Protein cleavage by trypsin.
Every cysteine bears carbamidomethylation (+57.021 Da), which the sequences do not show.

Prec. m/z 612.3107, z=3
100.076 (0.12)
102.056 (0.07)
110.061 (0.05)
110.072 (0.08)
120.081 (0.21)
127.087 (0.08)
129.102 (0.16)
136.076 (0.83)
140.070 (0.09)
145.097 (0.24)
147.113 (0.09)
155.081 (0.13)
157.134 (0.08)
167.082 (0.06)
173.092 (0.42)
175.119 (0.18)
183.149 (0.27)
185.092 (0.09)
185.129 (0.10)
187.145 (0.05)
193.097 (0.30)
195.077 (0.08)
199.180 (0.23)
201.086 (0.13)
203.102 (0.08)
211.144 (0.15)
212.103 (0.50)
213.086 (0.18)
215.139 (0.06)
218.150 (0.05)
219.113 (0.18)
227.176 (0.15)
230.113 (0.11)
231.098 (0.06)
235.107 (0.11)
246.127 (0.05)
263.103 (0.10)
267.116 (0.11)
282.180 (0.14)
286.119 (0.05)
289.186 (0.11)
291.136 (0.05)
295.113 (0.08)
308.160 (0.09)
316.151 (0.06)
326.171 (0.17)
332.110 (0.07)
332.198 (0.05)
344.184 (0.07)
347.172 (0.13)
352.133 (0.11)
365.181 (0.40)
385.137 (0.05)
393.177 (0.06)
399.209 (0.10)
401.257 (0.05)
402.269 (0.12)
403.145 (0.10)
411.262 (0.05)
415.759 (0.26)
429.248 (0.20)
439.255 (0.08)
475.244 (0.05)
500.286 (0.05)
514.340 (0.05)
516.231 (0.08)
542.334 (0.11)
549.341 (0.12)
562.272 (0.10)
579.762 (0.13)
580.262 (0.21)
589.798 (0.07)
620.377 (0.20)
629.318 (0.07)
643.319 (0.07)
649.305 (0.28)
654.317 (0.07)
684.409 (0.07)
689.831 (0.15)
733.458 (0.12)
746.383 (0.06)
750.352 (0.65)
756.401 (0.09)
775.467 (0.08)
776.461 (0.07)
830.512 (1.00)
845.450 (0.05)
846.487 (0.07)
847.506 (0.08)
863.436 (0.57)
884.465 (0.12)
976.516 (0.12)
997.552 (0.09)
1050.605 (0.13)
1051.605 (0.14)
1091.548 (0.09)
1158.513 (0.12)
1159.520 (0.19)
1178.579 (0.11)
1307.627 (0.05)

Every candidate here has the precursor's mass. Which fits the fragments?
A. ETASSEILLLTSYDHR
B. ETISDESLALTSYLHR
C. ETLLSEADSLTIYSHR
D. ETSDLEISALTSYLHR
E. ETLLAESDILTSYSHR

Final answer: E, ETLLAESDILTSYSHR.

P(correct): 99%
Fragment assignments: {"102.056": "a1", "110.072": "imm(H)", "136.076": "imm(Y)", "175.119": "y1", "203.102": "a2", "213.086": "b2-H2O", "231.098": "b2", "316.151": "y5-H2O²⁺", "326.171": "b3-H2O", "332.110": "ESD internal", "344.184": "b3", "399.209": "y3", "403.145": "AESD internal", "439.255": "b4-H2O", "562.272": "y4", "589.798": "y10²⁺", "649.305": "y5", "654.317": "y11²⁺", "689.831": "y12²⁺", "746.383": "y13²⁺", "750.352": "y6", "863.436": "y7", "976.516": "y8", "1091.548": "y9", "1178.579": "y10", "1307.627": "y11"}